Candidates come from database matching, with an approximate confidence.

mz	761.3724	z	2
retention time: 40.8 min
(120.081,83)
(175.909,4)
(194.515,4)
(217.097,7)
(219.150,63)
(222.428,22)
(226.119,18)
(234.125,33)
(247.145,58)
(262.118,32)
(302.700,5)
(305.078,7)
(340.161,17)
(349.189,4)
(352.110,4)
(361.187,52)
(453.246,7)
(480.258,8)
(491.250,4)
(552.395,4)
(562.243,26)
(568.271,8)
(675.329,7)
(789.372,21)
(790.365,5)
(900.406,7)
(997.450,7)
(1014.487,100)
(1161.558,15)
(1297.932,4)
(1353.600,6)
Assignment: VFNFPQNIDQD[+57.0215]K
Posterior probability: 0.35
Alternative assignments: VFNFPQNID[+57.0215]QDK 0.35; none of these 0.30
Fragment matches, assuming the first: y8 (1014.49), imm F (120.08), a2 (219.15), b2 (247.15), b3 (361.19), internal-FN-CO (234.13), internal-FN (262.12), y4 (562.24), y6 (789.37), internal-PQ (226.12), internal-PQN (340.16), y9 (1161.56), internal-PQNID (568.27), internal-PQNI (453.25), y8-NH3 (997.45), y7-NH3 (900.41), y5 (675.33)

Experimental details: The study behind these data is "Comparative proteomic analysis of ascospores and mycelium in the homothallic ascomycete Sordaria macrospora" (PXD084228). This one is from Sordaria macrospora. Conditions of this sample: genotype: wild type; medium: SWG medium. enzyme=trypsin. Fragmentation by HCD; spectra measured on Q Exactive HF.